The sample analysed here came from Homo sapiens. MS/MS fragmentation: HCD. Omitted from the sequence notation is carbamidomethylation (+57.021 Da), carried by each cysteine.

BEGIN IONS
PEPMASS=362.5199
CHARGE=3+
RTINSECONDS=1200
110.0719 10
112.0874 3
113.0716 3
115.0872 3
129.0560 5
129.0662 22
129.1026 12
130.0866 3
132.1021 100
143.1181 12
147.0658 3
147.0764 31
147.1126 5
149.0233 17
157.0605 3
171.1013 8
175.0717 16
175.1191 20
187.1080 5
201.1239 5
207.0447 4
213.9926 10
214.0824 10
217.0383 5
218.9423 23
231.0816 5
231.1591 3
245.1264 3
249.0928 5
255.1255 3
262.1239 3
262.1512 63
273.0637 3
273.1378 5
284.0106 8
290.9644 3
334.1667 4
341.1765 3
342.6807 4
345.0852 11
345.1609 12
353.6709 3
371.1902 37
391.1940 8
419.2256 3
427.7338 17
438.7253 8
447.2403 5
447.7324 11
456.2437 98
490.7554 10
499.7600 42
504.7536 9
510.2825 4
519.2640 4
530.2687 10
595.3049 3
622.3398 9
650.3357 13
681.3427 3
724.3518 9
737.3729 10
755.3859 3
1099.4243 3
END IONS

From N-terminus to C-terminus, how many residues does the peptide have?
It has 10 residues.

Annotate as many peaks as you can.
175.12 y1 +R
262.15 y2 +S
391.19 y3 +E
342.68 y5 2+ +HR
371.19 y6 2+ +G
427.73 y7 2+ +L
456.24 y8 2+ +G
499.76 y9 2+ +S
175.07 b2 +SS
245.13 y2-NH3
530.27 y4-NH3
334.17 y5-NH3 2+
724.35 y6-NH3
447.24 y8-H2O 2+
447.73 y8-NH3 2+
490.76 y9-H2O 2+
157.06 b2-H2O
214.08 b3-H2O
147.08 a2
110.07 imm. H
112.09 imm. R-NH3

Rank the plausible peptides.
SSGLGHRESR [confident]

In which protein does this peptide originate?
Hornerin (HRNR, Q86YZ3), residues 1047 to 1056.

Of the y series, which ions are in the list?
y1, y2, y3, y5, y6, y7, y8 and y9.